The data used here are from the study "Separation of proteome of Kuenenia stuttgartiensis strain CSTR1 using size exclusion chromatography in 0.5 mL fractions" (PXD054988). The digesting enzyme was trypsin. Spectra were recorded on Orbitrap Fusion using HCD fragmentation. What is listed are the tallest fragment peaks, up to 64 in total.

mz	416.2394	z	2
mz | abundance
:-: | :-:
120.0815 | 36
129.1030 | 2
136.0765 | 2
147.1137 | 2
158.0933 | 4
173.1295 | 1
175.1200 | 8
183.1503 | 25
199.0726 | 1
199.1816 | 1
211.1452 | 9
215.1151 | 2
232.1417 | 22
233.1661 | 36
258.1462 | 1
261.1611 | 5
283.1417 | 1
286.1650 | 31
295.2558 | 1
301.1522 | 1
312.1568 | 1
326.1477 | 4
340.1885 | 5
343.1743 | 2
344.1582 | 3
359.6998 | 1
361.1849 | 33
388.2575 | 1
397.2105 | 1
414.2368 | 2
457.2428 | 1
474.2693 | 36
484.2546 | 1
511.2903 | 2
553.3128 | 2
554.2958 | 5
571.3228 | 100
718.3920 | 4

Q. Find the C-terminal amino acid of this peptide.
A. R (arginine).

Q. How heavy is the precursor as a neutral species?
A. M = (m/z − 1.00728) × 2 = 830.464 Da.

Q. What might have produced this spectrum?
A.
1. IFPIEGR	secure, 99%

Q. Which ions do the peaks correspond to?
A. immonium F (120.0815) | y1-17 (158.0933) | y1 (175.1200) | internal-PI-28 (183.1503) | internal-PI (211.1452) | y2-17 (215.1151) | y2 (232.1417) | a2 (233.1661) | b2 (261.1611) | y5^2 (286.1650) | internal-PIE (340.1885) | y3-18 (343.1743) | y3-17 (344.1582) | y6^2 (359.6998) | y3 (361.1849) | internal-PIEG (397.2105) | y4-17 (457.2428) | y4 (474.2693) | y5-18 (553.3128) | y5-17 (554.2958) | y5 (571.3228) | y6 (718.3920)

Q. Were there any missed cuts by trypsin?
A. No missed sites.

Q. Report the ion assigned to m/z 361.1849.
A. The ion at m/z 361.1849 is y3, corresponding to the last 3 residues (EGR), charge 1+.